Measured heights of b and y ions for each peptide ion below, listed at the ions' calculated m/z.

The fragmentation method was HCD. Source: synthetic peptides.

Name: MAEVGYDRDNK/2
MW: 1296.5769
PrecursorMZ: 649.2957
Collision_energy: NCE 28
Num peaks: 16
203.085 41 b2
261.156 48 y2
332.127 80 b3
431.196 9 b4
483.736 30 y8^2+
532.284 9 y4
548.257 34 y9^2+
583.775 28 y10^2+
810.374 20 y6
867.396 100 y7
922.409 6 b8
966.464 45 y8
1037.436 59 b9
1095.506 23 y9
1151.479 8 b10
1166.544 11 y10

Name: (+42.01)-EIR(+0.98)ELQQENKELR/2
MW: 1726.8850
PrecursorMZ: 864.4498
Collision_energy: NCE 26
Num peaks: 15
175.119 48 y1
285.145 25 b2
288.203 79 y2
417.246 25 y3
571.272 71 b4
643.839 62 y10^2+
659.383 41 y5
722.381 52 y11^2+
778.923 100 y12^2+
788.426 43 y6
916.485 64 y7
1044.543 79 y8
1157.627 62 y9
1286.670 97 y10
1440.697 20 b11

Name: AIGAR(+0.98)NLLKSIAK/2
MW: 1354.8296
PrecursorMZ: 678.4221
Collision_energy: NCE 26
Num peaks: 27
147.113 21 y1
185.128 15 b2
218.150 30 y2
242.150 13 b3
313.187 16 b4
331.234 5 y3
418.266 18 y4
470.272 4 b5
513.309 6 b10^2+
522.332 7 y9^2+
546.361 13 y5
557.851 12 y10^2+
584.315 1 b6
586.362 100 y11^2+
605.369 2 b12^2+
642.904 14 y12^2+
659.445 13 y6
697.399 5 b7
772.529 7 y7
810.483 5 b8
886.572 44 y8
938.578 2 b9
1025.610 5 b10
1043.657 8 y9
1138.694 12 b11
1171.716 17 y11
1209.731 8 b12

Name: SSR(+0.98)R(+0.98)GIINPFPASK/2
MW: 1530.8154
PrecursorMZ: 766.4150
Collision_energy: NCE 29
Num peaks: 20
147.113 5 y1
175.071 6 b2
234.145 9 y2
305.182 7 y3
332.156 14 b3
402.235 78 y4
437.245 2 y8^2+
489.242 3 b4
549.303 5 y5
600.840 2 y11^2+
614.328 2 b11^2+
646.356 51 y6
679.383 6 y12^2+
722.899 1 y13^2+
760.399 58 y7
873.483 61 y8
886.474 2 b8
986.567 14 y9
1043.588 100 y10
1200.674 19 y11

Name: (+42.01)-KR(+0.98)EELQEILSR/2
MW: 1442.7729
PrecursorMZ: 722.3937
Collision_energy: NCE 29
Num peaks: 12
171.113 18 b1
175.119 15 y1
262.151 16 y2
328.198 8 b2
375.235 23 y3
488.319 18 y4
617.362 25 y5
745.420 36 y6
858.504 31 y7
987.547 45 y8
1116.589 100 y9
1273.675 7 y10

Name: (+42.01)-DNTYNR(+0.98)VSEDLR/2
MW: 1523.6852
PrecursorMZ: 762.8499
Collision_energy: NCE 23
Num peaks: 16
175.119 13 y1
272.088 5 b2
288.203 20 y2
373.135 52 b3
403.230 21 y3
532.273 15 y4
536.199 23 b4
576.786 5 y9^2+
619.305 100 y5
684.331 5 y11^2+
718.373 59 y6
807.327 6 b6
875.458 17 y7
906.395 11 b7
989.501 54 y8
1152.564 30 y9

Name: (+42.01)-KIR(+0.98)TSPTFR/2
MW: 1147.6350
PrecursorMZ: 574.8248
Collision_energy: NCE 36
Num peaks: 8
171.113 39 b1
175.119 16 y1
284.197 30 b2
520.288 15 y4
607.320 24 y5
708.367 100 y6
865.453 13 y7
978.537 6 y8